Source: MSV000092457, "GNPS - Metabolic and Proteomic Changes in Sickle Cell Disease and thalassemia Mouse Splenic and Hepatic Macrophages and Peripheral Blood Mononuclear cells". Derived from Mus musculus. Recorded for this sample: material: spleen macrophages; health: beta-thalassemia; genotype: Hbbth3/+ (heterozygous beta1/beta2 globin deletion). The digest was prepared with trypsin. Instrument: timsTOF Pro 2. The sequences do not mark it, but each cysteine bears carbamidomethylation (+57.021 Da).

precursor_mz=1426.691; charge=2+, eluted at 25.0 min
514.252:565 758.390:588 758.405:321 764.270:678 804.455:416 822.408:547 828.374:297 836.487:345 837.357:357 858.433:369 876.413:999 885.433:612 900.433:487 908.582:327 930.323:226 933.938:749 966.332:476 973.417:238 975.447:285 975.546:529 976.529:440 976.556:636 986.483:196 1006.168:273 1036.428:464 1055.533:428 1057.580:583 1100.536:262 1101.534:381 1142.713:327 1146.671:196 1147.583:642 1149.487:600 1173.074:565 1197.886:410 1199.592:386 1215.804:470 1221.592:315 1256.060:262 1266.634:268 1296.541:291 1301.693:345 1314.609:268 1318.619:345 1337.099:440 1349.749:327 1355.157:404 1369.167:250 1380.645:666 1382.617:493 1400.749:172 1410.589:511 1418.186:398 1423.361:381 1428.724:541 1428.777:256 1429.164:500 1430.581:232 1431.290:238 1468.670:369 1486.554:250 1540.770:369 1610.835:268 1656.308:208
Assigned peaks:
ion	m/z
y7	758.390
y9 +PM	986.483
y10 +N	1100.536
y11 +V	1199.592
b8	885.433
b13	1314.609
b19 2+	933.938
b26 2+	1318.619
prec-NH3 2+	1418.186
ID: KKPSEGEEEAASAGGPQVNPMPVTDEVV [strong, 90%]
Chemical formula: C120H194N32O46S | Calculated monoisotopic mass: 2851.3546 Da | Share of listed intensity explained: 15% | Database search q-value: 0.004 | Protein: Cytochrome b-245 light chain (Cyba, Q61462) | Taxon: Mus musculus | Precursor neutral mass: 2851.367 Da | Order not shown by the fragments: K1-E8, E9-A13, G14-Q17, P20-M21, P22-E26